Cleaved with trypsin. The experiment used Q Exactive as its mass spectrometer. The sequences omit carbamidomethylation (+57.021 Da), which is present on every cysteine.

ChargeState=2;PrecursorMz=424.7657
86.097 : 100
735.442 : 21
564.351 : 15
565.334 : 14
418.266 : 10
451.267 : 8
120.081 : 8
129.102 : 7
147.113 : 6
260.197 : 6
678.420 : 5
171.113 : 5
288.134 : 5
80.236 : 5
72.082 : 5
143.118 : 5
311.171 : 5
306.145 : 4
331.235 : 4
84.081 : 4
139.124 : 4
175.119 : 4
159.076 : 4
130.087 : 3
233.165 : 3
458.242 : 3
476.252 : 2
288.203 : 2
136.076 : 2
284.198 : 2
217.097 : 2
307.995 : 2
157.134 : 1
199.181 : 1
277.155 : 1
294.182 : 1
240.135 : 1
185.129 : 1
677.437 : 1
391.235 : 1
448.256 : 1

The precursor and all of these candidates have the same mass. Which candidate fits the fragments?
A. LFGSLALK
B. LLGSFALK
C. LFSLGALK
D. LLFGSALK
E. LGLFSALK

Final answer: E, LGLFSALK.

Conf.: confident, 99%
Fragment assignments: immonium K-NH3 at 84.081 | immonium L/I at 86.097 | immonium F at 120.081 | y1-H2O at 129.102 | y1-NH3 at 130.087 | a2 at 143.118 | y1 at 147.113 | int. AL-CO at 157.134 | int. SA at 159.076 | b2 at 171.113 | int. AL at 185.129 | y2 at 260.197 | b3 at 284.198 | int. FSA-H2O at 288.134 | int. FSA at 306.145 | y3 at 331.235 | y4 at 418.266 | y5 at 565.334 | y6 at 678.420 | y7 at 735.442